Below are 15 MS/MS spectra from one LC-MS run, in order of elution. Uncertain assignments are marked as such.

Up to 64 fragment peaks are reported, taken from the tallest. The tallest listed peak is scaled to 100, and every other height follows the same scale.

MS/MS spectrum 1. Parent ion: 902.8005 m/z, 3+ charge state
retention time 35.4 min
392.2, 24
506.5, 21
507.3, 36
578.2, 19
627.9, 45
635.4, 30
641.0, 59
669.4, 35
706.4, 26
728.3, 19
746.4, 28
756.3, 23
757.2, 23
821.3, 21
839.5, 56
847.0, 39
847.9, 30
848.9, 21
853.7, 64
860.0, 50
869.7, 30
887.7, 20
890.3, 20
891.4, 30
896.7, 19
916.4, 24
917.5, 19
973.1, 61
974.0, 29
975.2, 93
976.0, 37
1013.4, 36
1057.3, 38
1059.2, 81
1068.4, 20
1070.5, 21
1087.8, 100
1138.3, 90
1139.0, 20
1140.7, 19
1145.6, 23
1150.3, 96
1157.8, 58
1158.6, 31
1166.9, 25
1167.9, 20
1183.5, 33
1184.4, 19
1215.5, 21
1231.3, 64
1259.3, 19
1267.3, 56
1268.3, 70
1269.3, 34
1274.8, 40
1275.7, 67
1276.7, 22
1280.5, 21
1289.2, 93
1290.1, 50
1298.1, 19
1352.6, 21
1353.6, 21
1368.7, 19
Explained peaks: y18^2 at 975.2 | y11^2 at 641.0 | y8 at 1013.4 | y8^2 at 507.3 | y12^2 at 669.4 | y10 at 1183.5 | y5 at 746.4 | y7 at 916.4 | y9 at 1070.5 | y11 at 1280.5 | y10 isotope at 1184.4
Best candidate: [+229.1629]-GETGP[+15.9949]AGRP[+15.9949]GEVGPP[+15.9949]GPP[+15.9949]GP[+15.9949]AGEK[+229.1629]
Confidence: 25%
Alternatives: [+229.1629]-GETGPAGRP[+15.9949]GEVGP[+15.9949]P[+15.9949]GPP[+15.9949]GP[+15.9949]AGEK[+229.1629] (prob. 10%)
The fragments leave the site open.

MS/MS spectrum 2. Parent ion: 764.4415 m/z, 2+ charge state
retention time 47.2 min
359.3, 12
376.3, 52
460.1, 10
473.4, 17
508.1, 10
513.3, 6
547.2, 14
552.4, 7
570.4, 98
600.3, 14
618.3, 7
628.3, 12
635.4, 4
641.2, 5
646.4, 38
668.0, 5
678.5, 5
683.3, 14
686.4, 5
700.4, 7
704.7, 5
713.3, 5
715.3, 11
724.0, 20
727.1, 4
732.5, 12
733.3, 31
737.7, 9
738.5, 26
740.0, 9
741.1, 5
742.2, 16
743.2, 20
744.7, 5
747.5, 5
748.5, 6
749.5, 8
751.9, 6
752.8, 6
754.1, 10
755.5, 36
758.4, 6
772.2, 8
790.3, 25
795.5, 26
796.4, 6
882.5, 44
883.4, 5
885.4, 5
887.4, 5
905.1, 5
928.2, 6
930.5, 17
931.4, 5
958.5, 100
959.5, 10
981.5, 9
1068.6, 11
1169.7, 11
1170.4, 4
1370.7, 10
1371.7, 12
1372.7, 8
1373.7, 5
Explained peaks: b8 at 958.5 | y3 at 570.4 | y1 at 376.3 | y7 at 882.5 | b4 at 646.4 | precursor-H2O^2 at 755.5 | b5 at 733.3 | y5 at 738.5 | y6 at 795.5 | b6 at 790.3 | a8 at 930.5 | y2 at 473.4 | b3 at 547.2 | b1 or y1-NH3 at 359.3 | b4-H2O at 628.3 | y10 at 1169.7 | b5-H2O at 715.3 | y9 at 1068.6 | b8 isotope at 959.5 | b2 at 460.1 | y8 at 981.5 | y3-H2O at 552.4 | a4 at 618.3 | y6 isotope at 796.4 | b7 at 887.4 | y7 isotope at 883.4
Best candidate: [+229.1629]-Q[+0.9840]TSVSGPAPPK[+229.1629]
Confidence: 99%
Elemental formula: C62[13C]8H116N14[15N]2O21 | Intensity explained: 68% | Bonds covered: 10 of 10

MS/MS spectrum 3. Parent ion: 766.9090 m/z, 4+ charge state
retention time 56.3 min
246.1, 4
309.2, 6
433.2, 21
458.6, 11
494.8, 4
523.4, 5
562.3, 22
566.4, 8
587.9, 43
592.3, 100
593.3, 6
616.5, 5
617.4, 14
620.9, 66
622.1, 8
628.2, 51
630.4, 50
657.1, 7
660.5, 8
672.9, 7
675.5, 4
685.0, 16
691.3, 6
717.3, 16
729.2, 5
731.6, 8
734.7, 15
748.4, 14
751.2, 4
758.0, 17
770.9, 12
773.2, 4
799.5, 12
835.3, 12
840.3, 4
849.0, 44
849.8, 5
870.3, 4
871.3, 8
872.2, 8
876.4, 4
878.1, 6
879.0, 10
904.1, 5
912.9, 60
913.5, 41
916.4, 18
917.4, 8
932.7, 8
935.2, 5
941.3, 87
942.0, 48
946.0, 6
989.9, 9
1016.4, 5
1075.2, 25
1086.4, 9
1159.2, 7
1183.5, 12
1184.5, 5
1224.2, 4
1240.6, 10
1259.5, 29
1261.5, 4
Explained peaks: none made
Best candidate: not identified

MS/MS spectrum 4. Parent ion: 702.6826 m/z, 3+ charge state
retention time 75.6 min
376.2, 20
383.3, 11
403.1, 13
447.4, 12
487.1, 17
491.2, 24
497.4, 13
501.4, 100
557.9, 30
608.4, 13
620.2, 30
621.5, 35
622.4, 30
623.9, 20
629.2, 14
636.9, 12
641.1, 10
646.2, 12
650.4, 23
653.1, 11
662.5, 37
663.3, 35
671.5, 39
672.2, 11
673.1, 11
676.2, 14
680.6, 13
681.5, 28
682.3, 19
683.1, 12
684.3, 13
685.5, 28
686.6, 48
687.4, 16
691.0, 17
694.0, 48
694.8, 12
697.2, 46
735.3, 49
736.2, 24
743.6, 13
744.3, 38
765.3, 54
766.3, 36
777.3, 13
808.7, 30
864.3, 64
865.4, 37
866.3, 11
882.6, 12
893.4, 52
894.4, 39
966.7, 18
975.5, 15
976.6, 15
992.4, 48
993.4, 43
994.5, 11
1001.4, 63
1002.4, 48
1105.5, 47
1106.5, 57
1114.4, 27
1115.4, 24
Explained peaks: y8^2 at 501.4 | y7 at 864.3 | y8 at 1001.4 | b5 at 765.3 | b6 at 893.4 | y6 at 735.3 | y8 isotope at 1002.4 | b7 at 992.4 | b10^2 at 686.6 | b8 at 1105.5 | y11^2 at 671.5 | b11^2 at 744.3 | y7 isotope at 865.4 | b12^2 at 808.7 | y5 at 620.2 | y9^2 at 557.9 | y9 at 1114.4 | y9 isotope at 1115.4 | y6 isotope at 736.2 | y4 at 491.2 | b4 at 650.4 | b15^2 at 966.7 | y15^2 at 882.6
Best candidate: [+229.1629]-LSGYDQVLHEDETTNR
Confidence: 99%
Elemental formula: C86[13C]4H141N24[15N]O33 | Intensity explained: 52% | Bonds covered: 11 of 15 | Specificity: one end was not made by the enzyme

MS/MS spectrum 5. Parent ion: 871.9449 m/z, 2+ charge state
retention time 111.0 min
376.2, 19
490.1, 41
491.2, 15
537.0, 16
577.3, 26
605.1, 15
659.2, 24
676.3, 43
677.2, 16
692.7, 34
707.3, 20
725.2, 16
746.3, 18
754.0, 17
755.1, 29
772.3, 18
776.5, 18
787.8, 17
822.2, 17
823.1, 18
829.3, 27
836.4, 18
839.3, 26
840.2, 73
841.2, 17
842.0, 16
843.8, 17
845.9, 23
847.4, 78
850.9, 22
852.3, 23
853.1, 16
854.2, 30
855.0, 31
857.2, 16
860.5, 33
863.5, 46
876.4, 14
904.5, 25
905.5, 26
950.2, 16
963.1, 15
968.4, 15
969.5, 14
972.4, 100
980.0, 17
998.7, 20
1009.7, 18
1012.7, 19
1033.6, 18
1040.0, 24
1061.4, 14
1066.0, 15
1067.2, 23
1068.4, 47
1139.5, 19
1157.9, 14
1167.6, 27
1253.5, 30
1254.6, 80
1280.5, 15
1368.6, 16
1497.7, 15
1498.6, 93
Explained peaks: b4 or y6 at 676.3 | y4 at 490.1 | b9 at 1253.5 | y7 at 839.3 | b3 at 577.3 | b6 at 904.5 | y6-NH3 at 659.2 | y9 at 1067.2 | b11 at 1497.7 | y4 isotope at 491.2 | y8 at 968.4 | y5 at 605.1
Best candidate: [+229.1629]-YALVVEYAN[+0.9840]EDAR
Confidence: 80%

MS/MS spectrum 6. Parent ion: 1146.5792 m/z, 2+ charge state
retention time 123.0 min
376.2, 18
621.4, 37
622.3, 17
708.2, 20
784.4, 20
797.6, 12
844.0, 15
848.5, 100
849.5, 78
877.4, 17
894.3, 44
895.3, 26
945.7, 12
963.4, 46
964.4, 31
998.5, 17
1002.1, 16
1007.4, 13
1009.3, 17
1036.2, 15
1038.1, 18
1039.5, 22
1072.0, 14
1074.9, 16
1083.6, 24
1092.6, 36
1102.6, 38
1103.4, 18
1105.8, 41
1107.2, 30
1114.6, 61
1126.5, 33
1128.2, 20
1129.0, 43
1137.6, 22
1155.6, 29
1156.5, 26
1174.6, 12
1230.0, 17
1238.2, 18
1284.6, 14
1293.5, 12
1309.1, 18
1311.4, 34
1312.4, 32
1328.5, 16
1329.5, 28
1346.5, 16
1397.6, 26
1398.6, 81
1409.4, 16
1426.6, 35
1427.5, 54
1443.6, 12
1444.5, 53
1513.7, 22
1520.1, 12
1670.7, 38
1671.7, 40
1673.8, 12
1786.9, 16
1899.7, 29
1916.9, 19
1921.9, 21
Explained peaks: y12 at 1398.6 | b6 at 894.3 | y15 at 1671.7 | b3 at 621.4 | y17 at 1899.7 | b6 isotope at 895.3 | y13 at 1513.7 | precursor-H2O^2 at 1137.6 | b15 at 1921.9 | b4 at 708.2 | b3 isotope at 622.3 | y16 at 1786.9 | b10-H2O at 1328.5 | b10 at 1346.5 | b7 at 1007.4
Best candidate: [+229.1629]-YIDSADLEPITSQ[+0.9840]EEPVR
Confidence: 40%

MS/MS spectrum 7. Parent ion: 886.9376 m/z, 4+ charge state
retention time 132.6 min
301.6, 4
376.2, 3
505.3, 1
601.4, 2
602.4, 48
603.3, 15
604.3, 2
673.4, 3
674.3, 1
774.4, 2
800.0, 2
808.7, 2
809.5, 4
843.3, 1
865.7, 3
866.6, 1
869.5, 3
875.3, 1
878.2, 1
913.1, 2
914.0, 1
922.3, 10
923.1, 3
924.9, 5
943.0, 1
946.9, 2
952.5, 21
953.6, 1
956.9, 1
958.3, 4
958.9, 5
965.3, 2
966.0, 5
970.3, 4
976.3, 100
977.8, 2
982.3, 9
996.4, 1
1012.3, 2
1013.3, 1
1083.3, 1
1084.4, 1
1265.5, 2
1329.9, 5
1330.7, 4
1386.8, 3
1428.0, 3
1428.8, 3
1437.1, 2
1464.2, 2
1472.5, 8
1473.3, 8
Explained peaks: b10 at 976.3 | y3 at 602.4 | y3 isotope at 603.3 | b18^2 at 922.3 | b28^2 at 1472.5 | b25^2 at 1329.9 | y3^2 at 301.6 | y6-H2O at 869.5 | y4 at 673.4 | b17^2 at 865.7 | y4 isotope at 674.3
Best candidate: SVGGSEHPPQWSPNGVLLSPEDEEELTAPEK[+229.1629]
Confidence: 90%
Elemental formula: C152[13C]4H239N38[15N]O55 | Intensity explained: 61% | Bonds covered: 6 of 30

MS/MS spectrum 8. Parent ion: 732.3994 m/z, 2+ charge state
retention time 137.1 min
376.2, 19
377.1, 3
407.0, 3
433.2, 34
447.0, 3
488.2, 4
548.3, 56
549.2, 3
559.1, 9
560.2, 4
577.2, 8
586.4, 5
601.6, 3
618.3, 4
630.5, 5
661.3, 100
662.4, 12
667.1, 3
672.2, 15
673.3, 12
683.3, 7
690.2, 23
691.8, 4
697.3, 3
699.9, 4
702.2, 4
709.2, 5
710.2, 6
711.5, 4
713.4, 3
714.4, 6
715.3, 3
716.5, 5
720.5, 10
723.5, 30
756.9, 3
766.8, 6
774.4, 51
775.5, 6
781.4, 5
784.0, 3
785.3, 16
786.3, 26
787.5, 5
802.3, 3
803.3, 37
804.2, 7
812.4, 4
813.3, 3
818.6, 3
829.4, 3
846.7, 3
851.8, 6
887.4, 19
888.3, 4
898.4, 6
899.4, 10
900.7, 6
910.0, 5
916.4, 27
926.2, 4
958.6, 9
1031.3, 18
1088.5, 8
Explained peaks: y4 at 661.3 | y3 at 548.3 | y5 at 774.4 | b7 at 803.3 | y2 at 433.2 | precursor-H2O^2 at 723.5 | b8 at 916.4 | b7-NH3 at 786.3 | b6 at 690.2 | y1 at 376.2 | y6 at 887.4 | b9 at 1031.3 | b7-H2O at 785.3 | b6-H2O at 672.2 | y4 isotope at 662.4 | b8-NH3 at 899.4 | y7 at 958.6 | b5-H2O at 559.1 | b10 at 1088.5 | b5 at 577.2 | b7 isotope at 804.2 | b8-H2O at 898.4 | y5 isotope at 775.5 | y6 isotope at 888.3 | b4-H2O at 488.2 | y1 isotope at 377.1
Best candidate: ENDFALIIDGK[+229.1629]
Confidence: 99%
Elemental formula: C63[13C]4H107N14[15N]O21 | Intensity explained: 76% | Bonds covered: 7 of 10

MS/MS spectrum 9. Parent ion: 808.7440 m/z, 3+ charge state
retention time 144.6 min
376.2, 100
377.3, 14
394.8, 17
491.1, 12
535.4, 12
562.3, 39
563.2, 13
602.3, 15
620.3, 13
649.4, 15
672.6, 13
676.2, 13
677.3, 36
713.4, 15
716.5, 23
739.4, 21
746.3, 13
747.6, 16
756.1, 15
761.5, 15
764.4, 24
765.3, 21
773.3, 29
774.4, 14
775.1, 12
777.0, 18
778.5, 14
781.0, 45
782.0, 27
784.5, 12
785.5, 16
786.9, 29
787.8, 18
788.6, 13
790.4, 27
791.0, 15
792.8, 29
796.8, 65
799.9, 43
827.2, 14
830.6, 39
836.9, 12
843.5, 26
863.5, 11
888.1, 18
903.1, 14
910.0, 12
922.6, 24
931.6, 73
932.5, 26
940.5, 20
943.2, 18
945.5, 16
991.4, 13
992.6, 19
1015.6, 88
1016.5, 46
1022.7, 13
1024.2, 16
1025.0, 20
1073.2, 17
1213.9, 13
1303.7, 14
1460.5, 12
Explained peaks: y1 at 376.2 | b15-H2O^2 at 1015.6 | b14^2 at 931.6 | b11^2 at 781.0 | y2 at 562.3 | b12^2 at 830.6 | b14-H2O^2 at 922.6 | y4 at 764.4 | b10^2 at 716.5 | y6 at 992.6 | b13^2 at 888.1 | b4 at 713.4 | y3 at 649.4 | y1 isotope at 377.3 | y2 isotope at 563.2 | y4-H2O at 746.3 | y9^2 at 676.2 | b5 at 784.5 | y5 at 863.5
Best candidate: [+229.1629]-QLELAC[+57.0215]ETQEEVDSWK[+229.1629] selected as M+1
Confidence: 90%
Elemental formula: C99[13C]8H169N23[15N]2O36S | Intensity explained: 40% | Bonds covered: 9 of 15

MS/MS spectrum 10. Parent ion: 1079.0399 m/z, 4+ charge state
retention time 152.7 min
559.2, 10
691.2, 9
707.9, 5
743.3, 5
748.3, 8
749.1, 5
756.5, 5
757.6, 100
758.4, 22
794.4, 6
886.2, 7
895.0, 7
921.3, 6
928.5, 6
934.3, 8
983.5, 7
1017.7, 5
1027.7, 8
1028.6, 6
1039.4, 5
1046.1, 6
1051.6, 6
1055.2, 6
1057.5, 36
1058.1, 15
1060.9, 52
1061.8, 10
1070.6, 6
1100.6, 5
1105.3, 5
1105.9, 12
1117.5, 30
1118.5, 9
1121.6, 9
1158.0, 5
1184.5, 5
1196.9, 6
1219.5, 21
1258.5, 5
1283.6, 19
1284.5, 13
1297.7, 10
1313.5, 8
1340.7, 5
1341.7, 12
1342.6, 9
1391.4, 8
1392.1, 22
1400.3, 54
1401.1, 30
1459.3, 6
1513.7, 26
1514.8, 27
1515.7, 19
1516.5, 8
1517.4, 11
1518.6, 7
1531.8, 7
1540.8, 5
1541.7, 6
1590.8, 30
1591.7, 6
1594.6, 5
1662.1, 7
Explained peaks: none made
Best candidate: unknown

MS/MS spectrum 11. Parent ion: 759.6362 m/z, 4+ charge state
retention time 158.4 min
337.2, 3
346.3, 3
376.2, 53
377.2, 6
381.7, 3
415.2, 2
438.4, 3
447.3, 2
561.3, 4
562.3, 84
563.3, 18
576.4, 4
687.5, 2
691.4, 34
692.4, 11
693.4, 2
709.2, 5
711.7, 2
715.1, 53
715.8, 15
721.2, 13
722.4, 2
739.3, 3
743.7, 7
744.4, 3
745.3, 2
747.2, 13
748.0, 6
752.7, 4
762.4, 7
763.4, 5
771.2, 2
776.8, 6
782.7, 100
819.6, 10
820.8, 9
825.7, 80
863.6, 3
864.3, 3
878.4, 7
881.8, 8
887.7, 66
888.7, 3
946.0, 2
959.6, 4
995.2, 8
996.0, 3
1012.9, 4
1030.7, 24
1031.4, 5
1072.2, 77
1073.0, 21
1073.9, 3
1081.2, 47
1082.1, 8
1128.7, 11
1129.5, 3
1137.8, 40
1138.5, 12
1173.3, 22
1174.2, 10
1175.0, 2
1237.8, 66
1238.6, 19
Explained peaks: b23^3 at 782.7 | y2 at 562.3 | b24^3 at 825.7 | b21-H2O^2 at 1072.2 | b25^3 at 887.7 | b24^2 at 1237.8 | y1 at 376.2 | b21^2 at 1081.2 | b22^2 at 1137.8 | y3 at 691.4 | b20^2 at 1030.7 | b23^2 at 1173.3 | y2 isotope at 563.3 | y19-H2O^3 at 747.2 | b21^3 at 721.2 | y3 isotope at 692.4 | b19^2 at 995.2 | y1 isotope at 377.2 | y4-H2O at 744.4 | y3^2 at 346.3 | y5^2 at 438.4 | b4 at 415.2 | y4-H2O isotope at 745.3
Best candidate: VDTVNHLADELINSGHSDAATIAEWK[+229.1629]
Confidence: 90%
Elemental formula: C129[13C]4H208N35[15N]O45 | Intensity explained: 73% | Bonds covered: 8 of 25

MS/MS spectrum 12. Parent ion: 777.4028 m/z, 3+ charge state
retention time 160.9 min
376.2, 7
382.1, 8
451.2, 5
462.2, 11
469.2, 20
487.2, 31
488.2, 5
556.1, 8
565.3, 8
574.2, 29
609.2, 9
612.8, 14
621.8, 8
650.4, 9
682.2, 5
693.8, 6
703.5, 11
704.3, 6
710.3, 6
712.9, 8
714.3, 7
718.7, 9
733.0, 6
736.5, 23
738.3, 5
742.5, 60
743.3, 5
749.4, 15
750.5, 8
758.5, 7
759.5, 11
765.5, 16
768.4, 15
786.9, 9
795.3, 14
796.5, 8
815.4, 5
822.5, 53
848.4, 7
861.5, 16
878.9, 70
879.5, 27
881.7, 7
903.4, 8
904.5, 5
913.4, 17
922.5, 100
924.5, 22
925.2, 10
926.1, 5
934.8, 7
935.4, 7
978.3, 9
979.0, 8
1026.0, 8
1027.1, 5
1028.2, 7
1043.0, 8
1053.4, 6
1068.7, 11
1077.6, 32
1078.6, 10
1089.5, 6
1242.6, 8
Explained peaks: b17^2 at 922.5 | b16^2 at 878.9 | b15^2 at 822.5 | b21^2 at 1077.6 | y6 at 487.2 | y7 at 574.2 | y6-H2O at 469.2 | b7 at 913.4 | b13-H2O^2 at 749.4 | b5 at 703.5 | b21-H2O^2 at 1068.7 | b14^2 at 786.9 | b11^2 at 650.4 | b10 at 1242.6 | y7-H2O at 556.1 | b20^2 at 1028.2 | b12^2 at 693.8 | y10 at 815.4 | y6 isotope at 488.2
Best candidate: [+229.1629]-VTASDPLDTLGSEGALSPGGVAS
Confidence: 90%
Elemental formula: C96[13C]4H165N24[15N]O38 | Intensity explained: 49% | Bonds covered: 12 of 22 | Specificity: one end was not made by the enzyme

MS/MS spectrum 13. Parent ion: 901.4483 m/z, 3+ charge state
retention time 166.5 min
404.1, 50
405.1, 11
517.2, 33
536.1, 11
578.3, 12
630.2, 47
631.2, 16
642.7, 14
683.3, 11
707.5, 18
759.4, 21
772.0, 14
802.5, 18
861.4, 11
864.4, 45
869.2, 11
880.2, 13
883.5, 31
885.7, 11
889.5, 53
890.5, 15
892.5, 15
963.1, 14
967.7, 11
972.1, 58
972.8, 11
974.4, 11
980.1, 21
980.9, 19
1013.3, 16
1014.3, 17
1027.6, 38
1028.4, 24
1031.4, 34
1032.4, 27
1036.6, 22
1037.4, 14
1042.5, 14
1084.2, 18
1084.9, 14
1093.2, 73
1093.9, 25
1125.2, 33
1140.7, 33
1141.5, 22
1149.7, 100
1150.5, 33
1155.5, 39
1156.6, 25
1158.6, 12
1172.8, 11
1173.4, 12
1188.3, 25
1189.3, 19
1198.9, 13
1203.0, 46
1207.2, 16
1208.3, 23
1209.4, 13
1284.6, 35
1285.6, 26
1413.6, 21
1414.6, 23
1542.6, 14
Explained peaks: b18^2 at 1149.7 | b17^2 at 1093.2 | b15^2 at 972.1 | y3 at 404.1 | y5 at 630.2 | b13^2 at 864.4 | b8 at 1155.5 | b16-H2O^2 at 1027.6 | b9 at 1284.6 | y9 at 1031.4 | b18-H2O^2 at 1140.7 | y4 at 517.2 | y9 isotope at 1032.4 | b9 isotope at 1285.6 | b8 isotope at 1156.6 | b10 isotope at 1414.6 | b16^2 at 1036.6 | y6 at 759.4 | b10 at 1413.6 | b10^2 at 707.5 | y5 isotope at 631.2 | b11 at 1542.6 | b15-H2O^2 at 963.1 | b11^2 at 772.0 | b7 at 1042.5 | y8 at 974.4 | y3 isotope at 405.1
Best candidate: [+229.1629]-IAQLEEELEEEQGNTELINDR selected as M+1
Confidence: 90%
Elemental formula: C110[13C]4H186N29[15N]O45 | Intensity explained: 55% | Bonds covered: 11 of 20

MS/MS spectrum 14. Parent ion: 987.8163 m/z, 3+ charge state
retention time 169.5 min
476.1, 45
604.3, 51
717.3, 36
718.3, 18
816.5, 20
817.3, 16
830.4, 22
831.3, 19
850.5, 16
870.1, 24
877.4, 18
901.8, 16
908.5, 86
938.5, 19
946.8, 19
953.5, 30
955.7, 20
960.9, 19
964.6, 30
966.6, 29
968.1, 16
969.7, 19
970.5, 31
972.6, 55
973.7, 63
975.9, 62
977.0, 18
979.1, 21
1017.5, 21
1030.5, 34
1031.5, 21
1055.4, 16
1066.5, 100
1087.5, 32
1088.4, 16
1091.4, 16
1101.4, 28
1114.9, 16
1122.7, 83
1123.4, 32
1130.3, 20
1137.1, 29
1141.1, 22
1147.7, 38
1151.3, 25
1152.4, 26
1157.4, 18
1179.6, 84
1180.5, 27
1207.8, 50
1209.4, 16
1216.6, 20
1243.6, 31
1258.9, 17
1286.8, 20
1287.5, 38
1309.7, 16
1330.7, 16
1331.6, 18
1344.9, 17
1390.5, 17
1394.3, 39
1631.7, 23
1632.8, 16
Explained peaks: b17^2 at 1066.5 | b19^2 at 1179.6 | b15^2 at 973.7 | y5 at 604.3 | y4 at 476.1 | b23^2 at 1394.3 | b21^2 at 1287.5 | y6 at 717.3 | y10 at 1087.5 | b20^2 or b9-H2O at 1243.6 | b15-H2O^2 at 964.6 | b12 at 1631.7 | y7 at 830.4 | y11 at 1216.6 | b12^2 at 816.5 | y6 isotope at 718.3 | b22^2 at 1344.9 | b10 at 1390.5 | b12 isotope at 1632.8 | y12 at 1330.7 | y10 isotope at 1088.4
Best candidate: [+229.1629]-LQMEAGLC[+57.0215]EEQLNQ[+0.9840]ADALLQSDVR
Confidence: 70%
Alternatives: [+229.1629]-LQMEAGLC[+57.0215]EEQLN[+0.9840]QADALLQSDVR (prob. 20%)
The fragments leave the site open.

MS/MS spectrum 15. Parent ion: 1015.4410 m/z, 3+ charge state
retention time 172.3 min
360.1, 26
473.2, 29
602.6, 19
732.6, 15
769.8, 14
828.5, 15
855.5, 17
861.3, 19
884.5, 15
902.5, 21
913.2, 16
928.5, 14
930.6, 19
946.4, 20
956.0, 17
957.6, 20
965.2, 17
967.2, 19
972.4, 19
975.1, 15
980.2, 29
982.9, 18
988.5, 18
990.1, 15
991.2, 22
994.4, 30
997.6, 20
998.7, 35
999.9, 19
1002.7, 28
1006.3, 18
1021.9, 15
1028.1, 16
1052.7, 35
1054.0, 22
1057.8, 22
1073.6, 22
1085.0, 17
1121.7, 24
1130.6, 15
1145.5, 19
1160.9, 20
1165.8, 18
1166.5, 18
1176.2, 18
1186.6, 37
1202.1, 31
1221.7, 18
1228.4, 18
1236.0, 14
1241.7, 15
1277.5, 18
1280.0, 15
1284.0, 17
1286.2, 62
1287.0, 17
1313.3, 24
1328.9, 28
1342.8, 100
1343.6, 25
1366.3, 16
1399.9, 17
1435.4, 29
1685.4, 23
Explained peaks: b23^2 at 1342.8 | y24^2 or b22^2 at 1286.2 | y4 or b2 at 473.2 | b25^2 at 1435.4 | y3 at 360.1 | b19^2 at 1121.7 | b6 at 902.5 | y23^2 at 1228.4 | b21^2 at 1221.7 | b24^2 at 1399.9 | b17^2 at 1021.9
Best candidate: [+229.1629]-QDDADQDMMMAGM[+15.9949]ASQAAQEAEINAR selected as M+1
Confidence: 40%

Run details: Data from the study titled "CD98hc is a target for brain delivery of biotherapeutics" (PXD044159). The sample material stems from Homo sapiens. The study engineers an Fc-based transport vehicle binding CD98hc (SLC3A2) to carry antibodies across the blood-brain barrier, and characterises its kinetics and biodistribution in knock-in mice and cynomolgus monkeys. These runs are TMT-multiplexed proteomics of isolated brain vessels (capillaries), likely used to profile membrane transporter targets such as CD98hc at the blood-brain barrier. The runs are two TMT sets, each split into 8 high-pH fractions. The proteins had been digested by trypsin. Peptides were fragmented with CID and the spectra were recorded on Orbitrap Fusion. Fragment m/z values are accurate only to about 0.5.